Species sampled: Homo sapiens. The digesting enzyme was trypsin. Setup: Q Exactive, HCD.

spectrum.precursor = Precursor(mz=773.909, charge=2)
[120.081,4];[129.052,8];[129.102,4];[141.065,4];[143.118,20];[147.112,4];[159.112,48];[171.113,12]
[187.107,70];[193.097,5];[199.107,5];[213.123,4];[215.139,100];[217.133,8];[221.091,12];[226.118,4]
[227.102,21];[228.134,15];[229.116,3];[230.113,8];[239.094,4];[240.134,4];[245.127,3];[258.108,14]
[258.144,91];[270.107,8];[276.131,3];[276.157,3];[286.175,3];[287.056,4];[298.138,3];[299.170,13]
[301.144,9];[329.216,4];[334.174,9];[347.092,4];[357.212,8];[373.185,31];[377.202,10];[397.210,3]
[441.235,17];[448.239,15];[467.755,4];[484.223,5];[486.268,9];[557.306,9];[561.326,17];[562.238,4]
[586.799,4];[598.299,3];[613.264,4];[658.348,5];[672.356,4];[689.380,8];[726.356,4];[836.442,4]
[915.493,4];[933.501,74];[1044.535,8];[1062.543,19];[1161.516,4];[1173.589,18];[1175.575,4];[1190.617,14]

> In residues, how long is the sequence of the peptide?
14 residues in total.

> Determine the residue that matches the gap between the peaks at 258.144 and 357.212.
The two peaks differ by 99.068; this matches valine (V), residue mass 99.068.

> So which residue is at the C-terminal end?
K (lysine).

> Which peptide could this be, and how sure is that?
- GSLVQEPFQLATEK (prob. 0.99)

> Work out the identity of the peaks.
[(120.081, "F immonium"), (129.102, "y1-H2O"), (147.112, "y1"), (240.134, "b3-H2O"), (258.144, "b3"), (276.157, "y2"), (286.175, "int(LAT)"), (329.216, "a4"), (357.212, "b4"), (373.185, "int(PFQ)"), (377.202, "y3"), (448.239, "y4"), (486.268, "int(PFQL)"), (557.306, "int(PFQLA)"), (561.326, "y5"), (586.799, "y10-H2O(2+)"), (672.356, "y6-NH3"), (689.380, "y6"), (836.442, "y7"), (915.493, "y8-H2O"), (933.501, "y8"), (1044.535, "y9-H2O"), (1062.543, "y9")]

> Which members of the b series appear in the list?
b3 and b4.